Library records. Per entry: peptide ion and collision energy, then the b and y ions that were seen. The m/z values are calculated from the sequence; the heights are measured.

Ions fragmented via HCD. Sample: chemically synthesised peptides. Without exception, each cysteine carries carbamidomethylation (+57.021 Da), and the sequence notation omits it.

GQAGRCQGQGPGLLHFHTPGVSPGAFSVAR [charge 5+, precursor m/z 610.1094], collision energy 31
{175.119, 1324} <y1>;
{186.087, 3684} <b2>;
{246.156, 1106} <y2>;
{257.124, 562} <b3>;
{290.166, 936} <y5^2>;
{314.146, 132} <b4>;
{315.642, 231} <b6^2>;
{345.224, 1816} <y3>;
{379.672, 305} <b7^2>;
{402.722, 9999} <y8^2>;
{408.182, 303} <b8^2>;
{432.257, 7778} <y4>;
{446.238, 1405} <y9^2>;
{470.247, 203} <b5>;
{472.212, 154} <b9^2>;
{500.723, 467} <b10^2>;
{572.809, 464} <y12^2>;
{577.760, 422} <b12^2>;
{579.325, 6943} <y5>;
{601.294, 512} <b17^3>;
{630.278, 465} <b6>;
{634.302, 639} <b13^2>;
{634.976, 263} <b18^3>;
{650.362, 2854} <y6>;
{667.327, 407} <b19^3>;
{686.334, 1838} <b20^3>;
{702.041, 302} <y21^3>;
{707.383, 8095} <y7>;
{719.357, 924} <b21^3>;
{748.368, 1401} <b22^3>;
{758.336, 998} <b7>;
{759.373, 1012} <b15^2>;
{765.397, 154} <y15^2>;
{799.726, 859} <b24^3>;
{804.436, 7411} <y8>;
{815.358, 942} <b8>;
{823.405, 191} <b25^3>;
{832.907, 419} <b16^2>;
{833.926, 300} <y16^2>;
{891.468, 1472} <y9>;
{901.437, 1301} <b17^2>;
{901.438, 1301} <b27^3>;
{934.461, 287} <b28^3>;
{951.961, 1410} <b18^2>;
{1000.438, 703} <b10>;
{1028.998, 665} <b20^2>;
{1078.532, 726} <b21^2>;
{1122.048, 386} <b22^2>;
{1144.611, 346} <y12>;
{1267.596, 244} <b13>;
{1380.680, 288} <b14>

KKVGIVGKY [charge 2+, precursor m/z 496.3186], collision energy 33
{182.081, 5794} <y1>;
{257.197, 4941} <b2>;
{310.176, 4589} <y2>;
{356.266, 4263} <b3>;
{367.198, 7651} <y3>;
{405.782, 5401} <b8^2>;
{413.287, 993} <b4>;
{432.271, 2030} <y8^2>;
{466.266, 5044} <y4>;
{526.371, 5138} <b5>;
{579.350, 682} <y5>;
{625.440, 6580} <b6>;
{636.372, 6071} <y6>;
{682.461, 8133} <b7>;
{735.440, 9999} <y7>;
{810.556, 2156} <b8>;
{863.535, 7673} <y8>

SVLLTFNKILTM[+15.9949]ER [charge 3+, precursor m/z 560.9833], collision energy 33
{175.119, 1024} <y1>;
{187.108, 9999} <b2>;
{276.626, 99} <y4^2>;
{300.192, 3979} <b3>;
{304.162, 449} <y2>;
{333.168, 110} <y5^2>;
{389.710, 57} <y6^2>;
{413.276, 341} <b4>;
{451.197, 759} <y3>;
{453.758, 852} <y7^2>;
{510.779, 1886} <y8^2>;
{514.324, 185} <b5>;
{552.245, 3713} <y4>;
{584.313, 2666} <y9^2>;
{634.837, 8134} <y10^2>;
{661.392, 93} <b6>;
{665.329, 6811} <y5>;
{691.379, 5502} <y11^2>;
{747.921, 8222} <y12^2>;
{775.435, 114} <b7>;
{778.413, 4492} <y6>;
{797.455, 51} <y13^2>;
{903.530, 179} <b8>;
{906.508, 1363} <y7>;
{1016.614, 305} <b9>;
{1020.551, 1474} <y8>;
{1167.619, 561} <y9>;
{1268.667, 573} <y10>

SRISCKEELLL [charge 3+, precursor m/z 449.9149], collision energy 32
{132.102, 9999} <y1>;
{244.140, 961} <b2>;
{245.186, 901} <y2>;
{357.224, 873} <b3>;
{431.216, 1554} <b7^2>;
{444.257, 816} <b4>;
{495.737, 2614} <b8^2>;
{552.279, 3899} <b9^2>;
{604.287, 1597} <b5>;
{608.821, 558} <b10^2>;
{732.382, 1289} <b6>;
{861.425, 874} <b7>;
{990.467, 585} <b8>;
{1103.551, 399} <b9>